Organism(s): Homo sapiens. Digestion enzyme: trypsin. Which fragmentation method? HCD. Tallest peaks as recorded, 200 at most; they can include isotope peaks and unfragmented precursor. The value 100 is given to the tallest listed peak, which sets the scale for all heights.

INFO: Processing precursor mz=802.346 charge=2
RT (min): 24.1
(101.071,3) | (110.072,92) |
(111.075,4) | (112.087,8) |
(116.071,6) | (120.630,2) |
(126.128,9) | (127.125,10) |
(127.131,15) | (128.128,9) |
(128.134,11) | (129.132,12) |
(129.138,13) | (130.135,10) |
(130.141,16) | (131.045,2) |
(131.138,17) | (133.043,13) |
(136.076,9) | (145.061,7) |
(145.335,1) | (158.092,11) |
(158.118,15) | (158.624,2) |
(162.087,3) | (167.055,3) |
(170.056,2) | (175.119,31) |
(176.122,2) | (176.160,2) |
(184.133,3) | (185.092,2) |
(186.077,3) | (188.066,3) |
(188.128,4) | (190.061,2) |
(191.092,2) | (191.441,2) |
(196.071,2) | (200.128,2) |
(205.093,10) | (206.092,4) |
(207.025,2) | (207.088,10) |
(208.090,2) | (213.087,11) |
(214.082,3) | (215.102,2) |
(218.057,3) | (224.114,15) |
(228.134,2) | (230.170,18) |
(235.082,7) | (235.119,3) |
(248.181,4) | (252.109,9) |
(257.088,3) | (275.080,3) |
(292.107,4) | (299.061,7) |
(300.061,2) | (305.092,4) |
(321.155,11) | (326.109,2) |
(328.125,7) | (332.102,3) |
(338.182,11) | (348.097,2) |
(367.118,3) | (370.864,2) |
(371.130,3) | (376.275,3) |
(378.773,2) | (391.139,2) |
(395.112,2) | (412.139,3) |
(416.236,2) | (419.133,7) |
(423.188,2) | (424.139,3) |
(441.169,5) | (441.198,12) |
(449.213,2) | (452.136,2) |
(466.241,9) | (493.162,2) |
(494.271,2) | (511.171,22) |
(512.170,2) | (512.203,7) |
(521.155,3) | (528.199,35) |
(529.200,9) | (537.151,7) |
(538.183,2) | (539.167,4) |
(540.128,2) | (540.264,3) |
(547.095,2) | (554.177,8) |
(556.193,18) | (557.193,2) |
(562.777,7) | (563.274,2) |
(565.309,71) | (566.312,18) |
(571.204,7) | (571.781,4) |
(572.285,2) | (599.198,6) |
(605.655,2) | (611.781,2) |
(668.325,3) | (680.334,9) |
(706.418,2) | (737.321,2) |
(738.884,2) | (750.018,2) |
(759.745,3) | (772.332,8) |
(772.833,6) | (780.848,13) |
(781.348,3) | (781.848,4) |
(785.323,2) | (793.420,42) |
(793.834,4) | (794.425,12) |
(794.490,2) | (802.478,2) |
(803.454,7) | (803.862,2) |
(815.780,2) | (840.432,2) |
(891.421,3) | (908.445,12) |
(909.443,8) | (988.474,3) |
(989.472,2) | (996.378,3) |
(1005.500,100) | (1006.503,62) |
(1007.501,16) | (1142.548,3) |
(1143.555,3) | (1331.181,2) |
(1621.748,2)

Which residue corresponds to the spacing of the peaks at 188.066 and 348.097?
Gap: 160.031 | Match: cysteine (C) with carbamidomethylation | Residue mass: 160.031

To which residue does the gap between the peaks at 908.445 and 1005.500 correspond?
gap=97.055; residue=proline (P); residue mass=97.053

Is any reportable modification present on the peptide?
Yes, it bears carbamylation on the N-terminus and carbamidomethylation on C3.

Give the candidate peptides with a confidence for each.
[Carbamyl]-SGC[Carbamidomethyl]NHPDLDVQYR
Certainty: very strong, 99%
Alternative assignments: none close

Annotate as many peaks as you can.
175.119 [y1+], 338.182 [y2+], 466.241 [y3+], 565.309 [y4+], 680.334 [y5+], 793.420 [y6+], 908.445 [y7+], 1005.500 [y8+], 1142.548 [y9+], 571.781 [y9++], 131.045 [b1+], 188.066 [b2+], 348.097 [b3+], 599.198 [b5+], 158.092 [y1-NH3+], 321.155 [y2-NH3+], 449.213 [y3-NH3+], 891.421 [y7-NH3+], 988.474 [y8-NH3+], 562.777 [y9-H2O++], 170.056 [b2-H2O+], 571.204 [a5+], 793.834 [p-NH3++], 185.092 [int PD-CO], 213.087 [int PD], 215.102 [int DV], 218.057 [int GC[Carbamidomethyl]], 224.114 [int NH-CO], 228.134 [int VQ], 235.119 [int HP], 252.109 [int NH], 275.080 [int C[Carbamidomethyl]N], 332.102 [int GC[Carbamidomethyl]N], 412.139 [int C[Carbamidomethyl]NH], 441.198 [int PDLD], 540.264 [int PDLDV], 668.325 [int PDLDVQ], 101.071 [Q immonium], 110.072 [H immonium], 112.087 [R-NH3 immonium], 133.043 [C(cam) immonium], 136.076 [Y immonium], 111.075 [H immonium M+1], 176.122 [y1+ M+1], 563.274 [y9-H2O++ M+1], 566.312 [y4+ M+1], 572.285 [y9++ M+1], 794.425 [y6+ M+1], 909.443 [y7+ M+1], 989.472 [y8-NH3+ M+1], 1006.503 [y8+ M+1], 1007.501 [y8+ M+2], 1143.555 [y9+ M+1]

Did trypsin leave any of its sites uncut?
No.